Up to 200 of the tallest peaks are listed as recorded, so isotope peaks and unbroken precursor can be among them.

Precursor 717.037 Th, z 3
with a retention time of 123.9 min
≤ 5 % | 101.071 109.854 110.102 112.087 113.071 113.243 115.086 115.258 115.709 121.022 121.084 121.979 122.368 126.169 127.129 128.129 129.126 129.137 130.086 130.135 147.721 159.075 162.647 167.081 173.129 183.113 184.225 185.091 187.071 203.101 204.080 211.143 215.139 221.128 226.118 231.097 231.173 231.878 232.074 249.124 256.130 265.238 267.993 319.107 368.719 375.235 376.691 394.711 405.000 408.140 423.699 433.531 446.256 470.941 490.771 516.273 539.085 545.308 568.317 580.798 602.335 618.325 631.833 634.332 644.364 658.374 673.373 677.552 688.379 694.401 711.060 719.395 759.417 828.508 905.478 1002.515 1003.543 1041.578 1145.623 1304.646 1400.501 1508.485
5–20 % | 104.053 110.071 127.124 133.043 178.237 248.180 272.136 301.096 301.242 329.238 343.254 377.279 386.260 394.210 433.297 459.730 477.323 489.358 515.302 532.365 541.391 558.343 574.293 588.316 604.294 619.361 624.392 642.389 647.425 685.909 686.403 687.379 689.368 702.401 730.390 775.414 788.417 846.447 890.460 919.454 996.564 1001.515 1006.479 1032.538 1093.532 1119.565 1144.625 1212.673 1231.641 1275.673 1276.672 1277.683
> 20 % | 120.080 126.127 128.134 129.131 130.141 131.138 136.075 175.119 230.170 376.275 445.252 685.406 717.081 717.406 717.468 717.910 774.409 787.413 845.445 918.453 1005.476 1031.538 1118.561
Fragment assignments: 175.12 y1 +R; 445.25 y4 +GVN; 574.29 y5 +E; 687.38 y6 +L; 774.41 y7 +S; 845.45 y8 +A; 1005.48 y9 +C(+57.02); 1118.56 y10 +L; 1231.64 y11 +L; 386.26 b2 +(+229.16)-GV; 515.30 b3 +E; 602.34 b4 +S; 730.39 b5 +Q; 787.41 b6 +G; 918.45 b7 +M; 1031.54 b8 +L; 1144.63 b9 +L; 1304.65 b10 +C(+57.02); 272.14 y2-NH3; 702.40 a5; 759.42 a6; 890.46 a7; 1003.54 a8; 159.08 internal-AS; 187.07 internal-EG; 204.08 internal-C(+57.02)A-CO; 232.07 internal-C(+57.02)A; 301.10 internal-C(+57.02)AS-H2O; 319.11 internal-C(+57.02)AS; 101.07 Q immonium; 104.05 M immonium; 112.09 R-NH3 immonium; 133.04 C(cam) immonium; 230.17 intact tag; 126.13 tag reporter; 127.12 tag reporter; 127.13 tag reporter; 128.13 tag reporter; 128.13 tag reporter; 129.13 tag reporter; 129.13 tag reporter; 129.14 tag reporter; 130.14 tag reporter; 130.14 tag reporter; 131.14 tag reporter; 231.17 intact tag 13C; 446.26 y4 13C; 688.38 y6 13C; 775.41 y7 13C; 788.42 b6 13C; 846.45 y8 13C; 919.45 b7 13C; 1006.48 y9 13C; 1032.54 b8 13C; 1119.57 y10 13C; 1145.62 b9 13C
Sequence: (+229.16)-GVESQGMLLC(+57.02)ASLEGVNR (confidence 0.99)
Modifications: a TMT 6/10/11-plex tag on the N-terminus and carbamidomethylation on C10
Monoisotopic mass: 2148.0870 Da
Intensity explained: 52%
Cleavages seen: 14 of 17
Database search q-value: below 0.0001
Protein match: Tyrosine--tRNA ligase (YARS1, A0ABI8AN20)
Protein positions: 469-486
Species: Felis catus
Precursor neutral mass: 2148.089 Da
Order taken from the database: G1-V2, G15-N17

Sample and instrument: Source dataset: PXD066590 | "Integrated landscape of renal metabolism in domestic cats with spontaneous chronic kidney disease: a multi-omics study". This one is from Felis catus. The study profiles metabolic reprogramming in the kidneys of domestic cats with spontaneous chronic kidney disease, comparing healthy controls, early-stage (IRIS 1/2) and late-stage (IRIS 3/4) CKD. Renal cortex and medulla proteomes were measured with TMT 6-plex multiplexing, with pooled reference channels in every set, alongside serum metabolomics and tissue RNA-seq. The sample: material: kidney cortex. Proteins were proteolysed with trypsin. What were the spectra measured on? Orbitrap Fusion Lumos.